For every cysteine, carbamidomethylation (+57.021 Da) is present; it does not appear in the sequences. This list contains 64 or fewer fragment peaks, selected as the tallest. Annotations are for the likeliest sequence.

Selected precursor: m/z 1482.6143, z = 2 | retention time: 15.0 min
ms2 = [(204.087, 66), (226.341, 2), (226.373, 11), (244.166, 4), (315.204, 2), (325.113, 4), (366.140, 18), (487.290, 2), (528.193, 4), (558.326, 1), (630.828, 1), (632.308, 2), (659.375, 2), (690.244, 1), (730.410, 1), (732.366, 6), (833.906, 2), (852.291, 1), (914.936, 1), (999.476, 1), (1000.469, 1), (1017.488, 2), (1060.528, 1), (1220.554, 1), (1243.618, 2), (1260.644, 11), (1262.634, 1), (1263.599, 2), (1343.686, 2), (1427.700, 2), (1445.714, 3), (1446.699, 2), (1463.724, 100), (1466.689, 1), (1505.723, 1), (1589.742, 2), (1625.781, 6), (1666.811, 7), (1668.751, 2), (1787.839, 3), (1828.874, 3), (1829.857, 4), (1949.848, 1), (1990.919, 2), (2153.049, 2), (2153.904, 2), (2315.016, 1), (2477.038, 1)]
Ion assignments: 244.166 = y2, 315.204 = y3, 487.290 = y5, 558.326 = y6, 659.375 = y7, 730.410 = y8, 1060.528 = y11, 1017.488 = b11, 999.476 = b11-H2O, 1000.469 = b11-NH3, 204.087 = HexNAc, 366.140 = HexHexNAc, 528.193 = Hex2HexNAc, 630.828 = Y0 2+, 732.366 = Y1 2+, 833.906 = Y2 2+, 914.936 = Y3 2+, 1260.644 = Y0, 1463.724 = Y1, 1666.811 = Y2, 1828.874 = Y3, 1990.919 = Y4
Sequence: SISEN[Glycan:HexNAc2Hex8]ATATAAPK selected as M+1 - high, 90%
Modifications: an N-glycan of composition HexNAc2Hex8 on N5; Molecular formula: C116H195N17O71; Calculated mass: 2962.2171 Da; Explained intensity: 79%; Cleavages seen: 7 of 12; Species: Homo sapiens

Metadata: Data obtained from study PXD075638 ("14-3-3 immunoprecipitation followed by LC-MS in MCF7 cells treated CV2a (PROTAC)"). Sample species: Homo sapiens. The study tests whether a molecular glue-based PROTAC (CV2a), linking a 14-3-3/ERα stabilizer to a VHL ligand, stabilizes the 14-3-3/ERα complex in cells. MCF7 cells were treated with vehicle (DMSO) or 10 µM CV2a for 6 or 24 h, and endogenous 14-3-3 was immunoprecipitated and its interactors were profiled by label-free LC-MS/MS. Conditions of this sample: strain: MCF7; material: cells; extract: pan-14-3-3 immunoprecipitation. Proteins were subjected to digestion with trypsin. Run on Orbitrap Exploris 480, fragmented with HCD.